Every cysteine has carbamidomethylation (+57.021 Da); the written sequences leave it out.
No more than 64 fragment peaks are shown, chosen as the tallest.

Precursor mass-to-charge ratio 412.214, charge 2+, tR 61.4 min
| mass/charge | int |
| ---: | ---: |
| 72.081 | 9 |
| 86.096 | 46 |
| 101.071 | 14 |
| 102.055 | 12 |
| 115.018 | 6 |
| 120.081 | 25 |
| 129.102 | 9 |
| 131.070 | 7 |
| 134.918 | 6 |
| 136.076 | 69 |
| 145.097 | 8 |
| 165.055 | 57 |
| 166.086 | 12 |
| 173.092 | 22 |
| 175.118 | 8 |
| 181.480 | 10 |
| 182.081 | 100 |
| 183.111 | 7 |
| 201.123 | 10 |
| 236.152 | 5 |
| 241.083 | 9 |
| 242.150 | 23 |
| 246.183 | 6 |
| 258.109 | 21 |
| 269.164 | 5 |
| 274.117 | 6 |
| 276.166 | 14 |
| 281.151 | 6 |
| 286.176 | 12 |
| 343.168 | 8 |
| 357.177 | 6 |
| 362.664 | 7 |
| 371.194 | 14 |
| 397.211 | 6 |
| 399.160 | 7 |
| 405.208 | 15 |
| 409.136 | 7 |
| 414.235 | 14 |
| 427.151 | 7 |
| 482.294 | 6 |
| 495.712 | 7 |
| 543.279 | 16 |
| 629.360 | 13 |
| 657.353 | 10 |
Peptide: TALQEVY (very high)
Matched intensity: 58% | Protein match: Importin-8 (IPO8, O15397) | Residues: 989-995 | Residues whose order the peaks leave open: T1-A2
Peak identities:
182.08 → y1 +Y
281.15 → y2 +V
173.09 → b2 +TA
286.18 → b3 +L
414.24 → b4 +Q
543.28 → b5 +E
397.21 → b4-NH3
145.10 → a2
242.15 → internal-LQ
258.11 → internal-QE
357.18 → internal-QEV
371.19 → internal-LQE
72.08 → imm. V
86.10 → imm. L/I
101.07 → imm. Q
102.06 → imm. E
136.08 → imm. Y

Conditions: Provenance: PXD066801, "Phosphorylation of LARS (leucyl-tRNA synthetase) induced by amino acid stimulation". The biological material was derived from Homo sapiens. The sample: strain: HEK293T; material: cells; genotype: overexpression of FLAG-tagged LARS; extract: anti-FLAG affinity purification, in-gel digest of LARS band. The digestion used trypsin. The mass spectrometer used for acquisition was Orbitrap Eclipse.